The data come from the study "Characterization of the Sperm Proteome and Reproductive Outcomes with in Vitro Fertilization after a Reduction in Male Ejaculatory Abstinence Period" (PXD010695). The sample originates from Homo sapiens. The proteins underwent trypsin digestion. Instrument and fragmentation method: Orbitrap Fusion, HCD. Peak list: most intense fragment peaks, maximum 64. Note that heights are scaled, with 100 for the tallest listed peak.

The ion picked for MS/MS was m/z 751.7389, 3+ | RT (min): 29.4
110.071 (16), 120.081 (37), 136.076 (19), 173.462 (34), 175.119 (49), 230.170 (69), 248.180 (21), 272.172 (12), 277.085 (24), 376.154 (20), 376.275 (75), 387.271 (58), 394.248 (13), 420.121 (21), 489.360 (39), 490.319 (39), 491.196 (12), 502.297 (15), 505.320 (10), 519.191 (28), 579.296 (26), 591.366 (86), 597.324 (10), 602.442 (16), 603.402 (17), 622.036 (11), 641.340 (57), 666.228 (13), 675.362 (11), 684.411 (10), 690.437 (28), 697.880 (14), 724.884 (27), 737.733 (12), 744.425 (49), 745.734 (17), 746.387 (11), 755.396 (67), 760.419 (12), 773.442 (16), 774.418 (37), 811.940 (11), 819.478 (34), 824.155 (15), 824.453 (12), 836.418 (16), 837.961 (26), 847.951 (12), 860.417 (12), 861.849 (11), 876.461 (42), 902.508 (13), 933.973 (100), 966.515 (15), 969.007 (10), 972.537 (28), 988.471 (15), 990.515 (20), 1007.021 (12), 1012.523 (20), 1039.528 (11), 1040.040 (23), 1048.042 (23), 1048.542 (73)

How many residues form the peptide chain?
Residues: 15.

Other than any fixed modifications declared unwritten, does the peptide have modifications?
Yes - a TMT 6/10/11-plex tag on the N-terminus and a TMT 6/10/11-plex tag on K6.

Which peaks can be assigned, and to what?
y1 +R = 175.119, y3 +IV = 387.271, y4 +D = 502.297, y6 +LE = 744.425, y8 +LD = 972.537, y11^2 +TK[+229.1629]D = 773.442, y12^2 +E = 837.961, y14^2 +FD = 969.007, b3 +[+229.1629]-SFD = 579.296, b7^2 = 641.340, b8^2 +L = 697.880, b9^2 +D = 755.396, b10^2 +L = 811.940, b11^2 +E = 876.461, b12^2 +D = 933.973, b13^2 +I = 990.515, b14^2 +V = 1040.040, b9-H2O^2 = 746.387, parent-H2O^3 = 745.734, imm. F = 120.081, tag ion = 230.170

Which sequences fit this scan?
* [+229.1629]-SFDETK[+229.1629]DLDLEDIVR [almost certain, 99%]